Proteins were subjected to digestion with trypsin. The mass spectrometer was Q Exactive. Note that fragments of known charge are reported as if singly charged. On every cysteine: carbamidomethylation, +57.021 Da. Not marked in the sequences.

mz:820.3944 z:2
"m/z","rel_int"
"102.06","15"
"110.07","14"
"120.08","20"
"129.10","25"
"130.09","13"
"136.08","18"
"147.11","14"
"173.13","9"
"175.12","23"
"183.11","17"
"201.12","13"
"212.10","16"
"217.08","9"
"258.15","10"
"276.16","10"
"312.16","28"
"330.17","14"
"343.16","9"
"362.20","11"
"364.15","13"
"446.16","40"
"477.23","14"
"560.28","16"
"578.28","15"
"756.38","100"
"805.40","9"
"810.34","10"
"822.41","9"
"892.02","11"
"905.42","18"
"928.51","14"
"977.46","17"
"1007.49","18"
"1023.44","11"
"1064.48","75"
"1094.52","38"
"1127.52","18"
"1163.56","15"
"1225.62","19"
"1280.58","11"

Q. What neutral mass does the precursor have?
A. 1638.774 Da, found by subtracting 1.00728 from the m/z and multiplying the difference by 2.

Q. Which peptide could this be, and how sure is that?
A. LSEFVSGDNITDNTK (99%)

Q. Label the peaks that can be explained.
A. y1 +K 147.11; y3 +NT 362.20; y5 +TD 578.28; y7 +NI 805.40; y9 +GD 977.46; y10 +S 1064.48; b2 +LS 201.12; b3 +E 330.17; b4 +F 477.23; b11 1163.56; y1-H2O 129.10; y1-NH3 130.09; y5-H2O 560.28; b2-H2O 183.11; b3-H2O 312.16; a2 173.13; internal DNI 343.16; internal SEF 364.15; immonium E 102.06; immonium F 120.08

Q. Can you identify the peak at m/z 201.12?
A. m/z: 201.12 | Ion: b2 | Description: the first 2 residues (LS), charge 1+